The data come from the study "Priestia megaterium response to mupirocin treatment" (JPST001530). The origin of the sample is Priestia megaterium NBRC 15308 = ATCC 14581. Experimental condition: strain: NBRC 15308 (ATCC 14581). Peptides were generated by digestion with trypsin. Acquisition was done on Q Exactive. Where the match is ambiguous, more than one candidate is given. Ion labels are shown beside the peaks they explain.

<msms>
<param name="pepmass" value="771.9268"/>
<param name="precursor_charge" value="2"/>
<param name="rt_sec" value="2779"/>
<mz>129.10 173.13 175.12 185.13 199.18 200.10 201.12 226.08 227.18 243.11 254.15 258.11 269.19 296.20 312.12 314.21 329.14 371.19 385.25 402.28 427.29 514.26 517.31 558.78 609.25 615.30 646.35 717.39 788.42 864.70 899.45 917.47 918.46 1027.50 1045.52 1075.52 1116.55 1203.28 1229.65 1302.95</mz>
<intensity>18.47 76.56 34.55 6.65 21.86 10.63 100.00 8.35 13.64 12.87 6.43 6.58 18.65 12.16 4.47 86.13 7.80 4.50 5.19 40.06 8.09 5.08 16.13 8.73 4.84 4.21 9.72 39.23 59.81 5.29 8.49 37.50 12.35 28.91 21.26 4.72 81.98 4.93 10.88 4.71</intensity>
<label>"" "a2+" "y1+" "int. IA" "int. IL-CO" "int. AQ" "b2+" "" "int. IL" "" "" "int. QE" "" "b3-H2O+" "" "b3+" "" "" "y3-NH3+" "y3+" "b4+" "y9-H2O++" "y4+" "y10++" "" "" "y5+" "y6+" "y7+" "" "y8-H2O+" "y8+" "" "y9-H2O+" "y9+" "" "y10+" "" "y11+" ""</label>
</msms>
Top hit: SILIAQEAAEDVKR (confident)
Modified residues: none
Precursor mass error: -1.5 ppm
Matched intensity: 86%
Backbone bonds with an ion: 11 of 13
Protein's organism: Priestia megaterium
Measured neutral mass: 1541.839 Da
Order not fixed by the main ion series: S1-I2, V12-K13